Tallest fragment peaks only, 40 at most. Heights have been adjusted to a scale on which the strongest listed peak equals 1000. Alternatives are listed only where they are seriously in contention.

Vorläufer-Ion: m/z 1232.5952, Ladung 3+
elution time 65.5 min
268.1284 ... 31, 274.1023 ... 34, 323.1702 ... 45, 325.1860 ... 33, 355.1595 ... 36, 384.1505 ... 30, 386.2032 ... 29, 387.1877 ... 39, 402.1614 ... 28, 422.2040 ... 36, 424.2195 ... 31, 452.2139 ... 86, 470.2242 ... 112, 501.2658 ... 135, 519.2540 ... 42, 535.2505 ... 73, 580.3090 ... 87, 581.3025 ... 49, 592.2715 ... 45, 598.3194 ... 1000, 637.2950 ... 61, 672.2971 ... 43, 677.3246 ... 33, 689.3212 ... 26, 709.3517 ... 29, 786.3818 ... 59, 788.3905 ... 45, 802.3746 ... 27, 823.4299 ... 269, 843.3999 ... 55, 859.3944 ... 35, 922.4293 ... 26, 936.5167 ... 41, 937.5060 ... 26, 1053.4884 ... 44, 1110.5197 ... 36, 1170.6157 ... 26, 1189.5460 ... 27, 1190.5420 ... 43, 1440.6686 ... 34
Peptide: TGDAGPVGPP[Oxidation]GPP[Oxidation]GPPGP[Oxidation]PGPPSAGFDFSFLPQPPQEK
Posterior probability: 0.15
Not ruled out: TGDAGPVGPP[Oxidation]GP[Oxidation]PGPPGPP[Oxidation]GPPSAGFDFSFLPQPPQEK - 0.15
Same sequence; the site is what is uncertain.
Precursor neutral mass: 3694.764 Da
Identified fragments (best match): 501.27 -> y4; 598.32 -> y5; 823.43 -> y7; 936.52 -> y8; 1170.62 -> y10; 274.10 -> b3; 402.16 -> b5; 922.43 -> b11; 1189.55 -> b14; 1440.67 -> b17; 386.20 -> y3-H2O; 387.19 -> y3-NH3; 580.31 -> y5-H2O; 709.35 -> y6-NH3; 384.15 -> b5-H2O; 637.30 -> b8-H2O; 268.13 -> int. GPP[Oxidation]; 323.17 -> int. PQP; 325.19 -> int. AGPV; 355.16 -> int. PQE; 422.20 -> int. P[Oxidation]GPPG; 452.21 -> int. PPQE; 519.25 -> int. PP[Oxidation]GPPG; 535.25 -> int. PP[Oxidation]GPP[Oxidation]G; 677.32 -> int. PQPPQE

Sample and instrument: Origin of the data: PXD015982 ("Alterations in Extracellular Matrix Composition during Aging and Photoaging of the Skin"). The sample was prepared from Homo sapiens. Sample conditions: material: skin, hip. The digest was prepared with trypsin. For these measurements the instrument was LTQ Orbitrap Velos.